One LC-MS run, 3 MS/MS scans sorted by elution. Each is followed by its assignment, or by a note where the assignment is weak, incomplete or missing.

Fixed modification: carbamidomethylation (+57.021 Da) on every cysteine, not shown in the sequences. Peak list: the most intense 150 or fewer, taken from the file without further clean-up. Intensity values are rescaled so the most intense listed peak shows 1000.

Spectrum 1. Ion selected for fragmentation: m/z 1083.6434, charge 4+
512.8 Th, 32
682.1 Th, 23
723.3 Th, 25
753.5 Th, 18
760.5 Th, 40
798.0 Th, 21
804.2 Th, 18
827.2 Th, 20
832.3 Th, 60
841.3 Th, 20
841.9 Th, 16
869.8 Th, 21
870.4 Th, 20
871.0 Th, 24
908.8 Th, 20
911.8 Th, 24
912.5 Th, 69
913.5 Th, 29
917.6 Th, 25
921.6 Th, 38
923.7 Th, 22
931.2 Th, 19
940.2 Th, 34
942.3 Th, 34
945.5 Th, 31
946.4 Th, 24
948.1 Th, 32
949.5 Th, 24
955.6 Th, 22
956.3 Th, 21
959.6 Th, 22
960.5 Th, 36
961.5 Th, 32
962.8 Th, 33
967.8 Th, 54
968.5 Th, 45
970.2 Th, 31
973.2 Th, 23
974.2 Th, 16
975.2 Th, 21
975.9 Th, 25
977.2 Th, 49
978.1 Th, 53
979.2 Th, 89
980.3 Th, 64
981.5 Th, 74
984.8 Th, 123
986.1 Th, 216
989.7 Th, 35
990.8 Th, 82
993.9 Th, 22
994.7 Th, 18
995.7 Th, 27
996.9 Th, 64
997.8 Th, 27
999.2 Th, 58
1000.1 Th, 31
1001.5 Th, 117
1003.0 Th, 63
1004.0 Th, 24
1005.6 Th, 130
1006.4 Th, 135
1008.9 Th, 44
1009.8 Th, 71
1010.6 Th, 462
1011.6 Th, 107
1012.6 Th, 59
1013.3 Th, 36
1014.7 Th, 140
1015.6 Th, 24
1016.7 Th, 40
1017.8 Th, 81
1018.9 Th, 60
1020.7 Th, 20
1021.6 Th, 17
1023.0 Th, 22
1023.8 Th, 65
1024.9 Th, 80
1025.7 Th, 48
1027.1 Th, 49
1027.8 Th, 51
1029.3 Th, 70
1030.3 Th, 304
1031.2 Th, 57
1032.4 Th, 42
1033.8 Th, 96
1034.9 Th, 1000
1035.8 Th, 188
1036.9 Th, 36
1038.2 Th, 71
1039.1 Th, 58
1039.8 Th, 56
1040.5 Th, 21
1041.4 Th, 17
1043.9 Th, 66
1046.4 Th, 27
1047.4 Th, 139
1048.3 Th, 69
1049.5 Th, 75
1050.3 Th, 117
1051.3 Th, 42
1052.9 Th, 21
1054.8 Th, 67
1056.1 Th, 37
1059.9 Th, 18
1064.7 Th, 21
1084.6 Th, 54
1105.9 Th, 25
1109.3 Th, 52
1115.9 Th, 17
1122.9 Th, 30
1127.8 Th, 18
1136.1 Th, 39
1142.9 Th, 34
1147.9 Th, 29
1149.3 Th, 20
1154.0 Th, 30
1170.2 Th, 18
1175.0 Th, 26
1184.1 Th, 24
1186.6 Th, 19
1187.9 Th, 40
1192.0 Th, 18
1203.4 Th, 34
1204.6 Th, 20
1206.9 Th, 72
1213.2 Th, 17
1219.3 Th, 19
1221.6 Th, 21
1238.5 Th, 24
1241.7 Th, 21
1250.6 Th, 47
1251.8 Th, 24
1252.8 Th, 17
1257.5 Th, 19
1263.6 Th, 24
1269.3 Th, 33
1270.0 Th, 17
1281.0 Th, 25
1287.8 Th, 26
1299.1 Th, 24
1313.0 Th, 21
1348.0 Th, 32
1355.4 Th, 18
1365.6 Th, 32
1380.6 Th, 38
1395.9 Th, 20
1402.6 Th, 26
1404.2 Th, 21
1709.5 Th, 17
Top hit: none found

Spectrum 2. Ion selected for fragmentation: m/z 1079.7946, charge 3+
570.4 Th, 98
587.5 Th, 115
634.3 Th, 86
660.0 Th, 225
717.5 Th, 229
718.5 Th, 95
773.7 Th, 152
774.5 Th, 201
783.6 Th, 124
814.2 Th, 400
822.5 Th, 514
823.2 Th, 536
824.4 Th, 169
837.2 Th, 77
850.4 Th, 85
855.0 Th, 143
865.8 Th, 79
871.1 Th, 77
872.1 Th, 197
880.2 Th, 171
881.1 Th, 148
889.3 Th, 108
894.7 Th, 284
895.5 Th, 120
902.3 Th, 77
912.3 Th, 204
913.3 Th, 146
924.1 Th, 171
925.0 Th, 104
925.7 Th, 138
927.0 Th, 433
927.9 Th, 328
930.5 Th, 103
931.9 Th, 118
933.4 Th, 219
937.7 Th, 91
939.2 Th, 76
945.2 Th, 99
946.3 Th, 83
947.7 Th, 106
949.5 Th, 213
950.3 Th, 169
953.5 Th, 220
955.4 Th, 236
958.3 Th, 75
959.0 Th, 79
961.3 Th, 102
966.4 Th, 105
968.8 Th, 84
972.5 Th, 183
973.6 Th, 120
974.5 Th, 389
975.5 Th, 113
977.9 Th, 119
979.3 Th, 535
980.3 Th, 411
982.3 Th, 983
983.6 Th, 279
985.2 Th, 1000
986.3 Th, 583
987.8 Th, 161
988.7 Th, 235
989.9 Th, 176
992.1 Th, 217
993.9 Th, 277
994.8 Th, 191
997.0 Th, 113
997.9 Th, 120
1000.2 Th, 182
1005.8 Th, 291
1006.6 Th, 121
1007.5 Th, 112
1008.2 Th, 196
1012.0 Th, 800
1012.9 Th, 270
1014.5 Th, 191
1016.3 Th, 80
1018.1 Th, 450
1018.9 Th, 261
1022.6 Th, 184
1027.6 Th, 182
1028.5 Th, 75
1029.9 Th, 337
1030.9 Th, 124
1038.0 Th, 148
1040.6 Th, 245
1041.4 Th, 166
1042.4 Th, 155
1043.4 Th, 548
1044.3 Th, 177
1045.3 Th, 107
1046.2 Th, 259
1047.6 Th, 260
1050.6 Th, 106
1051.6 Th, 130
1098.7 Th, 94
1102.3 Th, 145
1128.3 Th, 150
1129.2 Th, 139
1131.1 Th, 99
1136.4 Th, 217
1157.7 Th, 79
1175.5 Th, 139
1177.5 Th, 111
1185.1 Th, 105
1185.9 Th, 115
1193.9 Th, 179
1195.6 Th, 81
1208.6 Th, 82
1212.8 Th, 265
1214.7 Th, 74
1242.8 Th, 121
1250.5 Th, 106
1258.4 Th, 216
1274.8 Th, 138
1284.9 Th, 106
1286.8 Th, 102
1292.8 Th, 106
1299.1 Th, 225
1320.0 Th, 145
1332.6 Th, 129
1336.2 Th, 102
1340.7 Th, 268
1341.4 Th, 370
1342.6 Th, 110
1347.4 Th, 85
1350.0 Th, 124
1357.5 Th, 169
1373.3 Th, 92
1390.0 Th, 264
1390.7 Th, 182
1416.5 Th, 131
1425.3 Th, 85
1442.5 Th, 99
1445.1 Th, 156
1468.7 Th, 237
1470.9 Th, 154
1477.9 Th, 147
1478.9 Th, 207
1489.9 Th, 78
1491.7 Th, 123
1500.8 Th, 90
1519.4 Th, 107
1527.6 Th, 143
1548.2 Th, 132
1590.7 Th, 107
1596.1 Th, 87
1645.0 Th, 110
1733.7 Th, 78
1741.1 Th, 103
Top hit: IAPCPS(ph)QDS(ph)LYSDPLDSTSAQAGEGVQRK
Confidence: speculative
Could also be: IAPCPS(ph)QDSLYS(ph)DPLDSTSAQAGEGVQRK, speculative; IAPCPS(ph)QDSLY(ph)SDPLDSTSAQAGEGVQRK, speculative; IAPCPSQDS(ph)LYS(ph)DPLDSTSAQAGEGVQRK, speculative
Positional isomers that this scan does not fully resolve.
Matched peaks for the leading candidate: 1043.4 is y10 | 822.5 is y16 2+ | 717.5 is y14 2+ | 949.5 is b8 | 1478.9 is y26 2+ | 972.5 is y9 | 1044.3 is y10 isotope | 880.2 is y17 2+ | 973.6 is y9 isotope | 587.5 is y5 | 837.2 is b14-H2O 2+ | 871.1 is y17-H2O 2+ | 1214.7 is y12-NH3

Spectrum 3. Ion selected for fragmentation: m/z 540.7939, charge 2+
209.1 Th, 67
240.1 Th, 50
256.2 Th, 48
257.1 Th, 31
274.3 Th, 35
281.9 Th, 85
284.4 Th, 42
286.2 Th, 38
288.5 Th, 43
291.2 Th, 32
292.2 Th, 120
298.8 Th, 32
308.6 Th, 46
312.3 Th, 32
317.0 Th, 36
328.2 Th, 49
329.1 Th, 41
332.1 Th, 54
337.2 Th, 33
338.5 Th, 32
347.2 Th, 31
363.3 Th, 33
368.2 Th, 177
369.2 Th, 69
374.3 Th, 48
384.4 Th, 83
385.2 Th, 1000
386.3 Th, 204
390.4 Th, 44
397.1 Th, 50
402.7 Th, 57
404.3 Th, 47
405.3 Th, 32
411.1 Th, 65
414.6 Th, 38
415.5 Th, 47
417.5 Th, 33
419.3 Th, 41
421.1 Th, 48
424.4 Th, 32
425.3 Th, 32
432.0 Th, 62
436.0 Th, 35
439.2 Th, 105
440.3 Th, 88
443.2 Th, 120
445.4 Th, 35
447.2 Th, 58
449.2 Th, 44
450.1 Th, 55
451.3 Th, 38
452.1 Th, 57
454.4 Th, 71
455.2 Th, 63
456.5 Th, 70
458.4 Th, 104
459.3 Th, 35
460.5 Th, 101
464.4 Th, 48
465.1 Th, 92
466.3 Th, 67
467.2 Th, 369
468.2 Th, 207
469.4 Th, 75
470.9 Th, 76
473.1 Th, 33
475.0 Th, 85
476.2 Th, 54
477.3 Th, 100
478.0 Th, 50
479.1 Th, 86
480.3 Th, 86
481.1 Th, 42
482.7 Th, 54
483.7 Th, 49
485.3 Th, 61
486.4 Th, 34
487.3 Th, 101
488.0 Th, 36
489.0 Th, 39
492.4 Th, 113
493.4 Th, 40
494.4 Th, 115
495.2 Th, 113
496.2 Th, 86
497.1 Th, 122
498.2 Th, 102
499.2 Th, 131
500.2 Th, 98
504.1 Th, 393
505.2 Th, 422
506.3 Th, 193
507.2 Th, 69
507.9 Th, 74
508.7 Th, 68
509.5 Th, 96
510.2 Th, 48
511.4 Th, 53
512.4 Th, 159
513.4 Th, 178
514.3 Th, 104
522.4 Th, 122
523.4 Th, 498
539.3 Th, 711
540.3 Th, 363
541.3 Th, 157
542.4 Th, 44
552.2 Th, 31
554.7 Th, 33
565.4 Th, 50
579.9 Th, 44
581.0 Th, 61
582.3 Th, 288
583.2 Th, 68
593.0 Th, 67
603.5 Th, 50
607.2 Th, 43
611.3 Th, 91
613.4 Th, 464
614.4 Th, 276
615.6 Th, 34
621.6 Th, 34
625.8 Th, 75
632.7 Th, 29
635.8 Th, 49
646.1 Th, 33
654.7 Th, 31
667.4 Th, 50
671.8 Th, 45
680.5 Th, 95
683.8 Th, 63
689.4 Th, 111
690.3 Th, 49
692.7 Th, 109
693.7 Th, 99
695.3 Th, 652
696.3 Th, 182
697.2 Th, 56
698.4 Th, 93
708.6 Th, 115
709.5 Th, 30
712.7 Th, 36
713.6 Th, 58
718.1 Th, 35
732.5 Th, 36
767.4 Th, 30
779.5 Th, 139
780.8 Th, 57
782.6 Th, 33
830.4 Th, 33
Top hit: no reliable match

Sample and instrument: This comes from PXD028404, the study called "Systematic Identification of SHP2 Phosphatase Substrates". The sample originates from Homo sapiens. Recorded for this sample: strain: HEK293 SHP2 knockout; material: cells; genotype: SHP2 C459S/D425A substrate-trapping mutant; treatment: EGF. The proteins underwent trypsin digestion. The instrument in this experiment was LTQ Orbitrap Velos; ions were fragmented by CID. The fragment scans are low resolution (about ±0.5 m/z).